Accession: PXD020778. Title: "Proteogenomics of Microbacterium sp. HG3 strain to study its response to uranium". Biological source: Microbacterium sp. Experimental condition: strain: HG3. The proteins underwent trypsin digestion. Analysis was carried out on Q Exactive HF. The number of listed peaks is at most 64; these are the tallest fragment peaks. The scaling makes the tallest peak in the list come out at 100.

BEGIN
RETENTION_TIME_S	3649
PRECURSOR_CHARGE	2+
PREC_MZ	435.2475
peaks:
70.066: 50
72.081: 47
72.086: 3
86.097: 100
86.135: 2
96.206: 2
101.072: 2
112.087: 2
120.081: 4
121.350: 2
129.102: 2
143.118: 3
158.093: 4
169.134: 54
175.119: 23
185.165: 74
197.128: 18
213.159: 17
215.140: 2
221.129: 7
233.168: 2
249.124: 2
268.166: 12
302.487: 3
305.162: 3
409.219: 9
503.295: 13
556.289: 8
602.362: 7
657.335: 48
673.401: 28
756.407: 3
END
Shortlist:
1) LVTFSFR (0.99)
Modifications: none
Formula: C42H64N10O10
Theoretical neutral mass: 868.4807 Da
Error: -0.3 ppm
Matched intensity: 63%
Bond coverage: 5 of 6
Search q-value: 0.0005
Precursor neutral mass: 868.480 Da
Residues the ladder does not order: S5-F6
Ions assigned:
m/z 86.097: imm(L/I)
m/z 185.165: a2
m/z 657.335: y5
m/z 72.081: imm(V)
m/z 175.119: y1
m/z 213.159: b2
m/z 409.219: y3
m/z 556.289: y4
m/z 221.129: internal-TF-CO
m/z 120.081: imm(F)
m/z 158.093: y1-NH3
m/z 756.407: y6
m/z 305.162: y2-NH3
m/z 249.124: internal-TF
m/z 112.087: imm(R-NH3)